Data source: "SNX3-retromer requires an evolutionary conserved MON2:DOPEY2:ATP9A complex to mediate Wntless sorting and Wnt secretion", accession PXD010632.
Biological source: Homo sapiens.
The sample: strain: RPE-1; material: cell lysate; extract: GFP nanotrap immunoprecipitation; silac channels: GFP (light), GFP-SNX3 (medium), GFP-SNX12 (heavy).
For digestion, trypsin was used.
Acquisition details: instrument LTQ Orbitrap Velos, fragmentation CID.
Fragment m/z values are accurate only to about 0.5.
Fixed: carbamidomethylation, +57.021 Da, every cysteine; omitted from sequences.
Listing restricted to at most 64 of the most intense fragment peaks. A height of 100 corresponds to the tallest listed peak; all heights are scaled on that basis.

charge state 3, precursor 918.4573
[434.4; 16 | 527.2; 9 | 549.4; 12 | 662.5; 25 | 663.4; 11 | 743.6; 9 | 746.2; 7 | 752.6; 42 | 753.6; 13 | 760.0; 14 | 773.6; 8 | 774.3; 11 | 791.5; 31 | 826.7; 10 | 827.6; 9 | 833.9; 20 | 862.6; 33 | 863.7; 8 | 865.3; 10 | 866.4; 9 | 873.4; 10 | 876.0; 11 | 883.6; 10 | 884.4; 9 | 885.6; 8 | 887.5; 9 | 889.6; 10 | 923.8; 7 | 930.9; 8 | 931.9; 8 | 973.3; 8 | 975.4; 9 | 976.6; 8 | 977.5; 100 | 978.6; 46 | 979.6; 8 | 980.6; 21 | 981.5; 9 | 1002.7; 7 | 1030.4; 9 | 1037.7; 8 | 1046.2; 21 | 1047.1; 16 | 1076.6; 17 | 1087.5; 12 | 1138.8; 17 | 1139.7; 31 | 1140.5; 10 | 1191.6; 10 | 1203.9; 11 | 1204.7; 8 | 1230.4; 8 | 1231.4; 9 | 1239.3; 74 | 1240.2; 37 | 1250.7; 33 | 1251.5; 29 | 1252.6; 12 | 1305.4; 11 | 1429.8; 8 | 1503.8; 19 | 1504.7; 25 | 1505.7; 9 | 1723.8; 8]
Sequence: YLAEWMVHGYPSENVWELDLK(+8)R(+10)
Match confidence: almost certain, 99%
Mods: a heavy SILAC label on K21 and a heavy SILAC label on R22
Calculated mass: 2752.3438 Da
Precursor mass error: +2.3 ppm
Explained intensity: 60%
Backbone bonds with an ion: 15 of 21
Taxon: Homo sapiens
Observed mass: 2752.350 Da
Order taken from the database: Y1-L2, P11-N14, L20-R22
Peak assignments:
- y3, 434.4
- y4, 549.4
- y5, 662.5
- y6, 791.5
- y7, 977.5
- y8, 1076.6
- y12, 1503.8
- y12++, 752.6
- y13++, 833.9
- y14, 1723.8
- y14++, 862.6
- y15++, 930.9
- y16++, 980.6
- y17++, 1046.2
- y18+++, 760.0
- y19++, 1203.9
- y20++, 1239.3
- y20+++, 826.7
- b8, 1030.4
- b9, 1087.5
- b10, 1250.7
- y12-H2O++, 743.6
- y20-H2O++, 1230.4
- a8, 1002.7
- y7 13C, 978.6
- b10 13C, 1251.5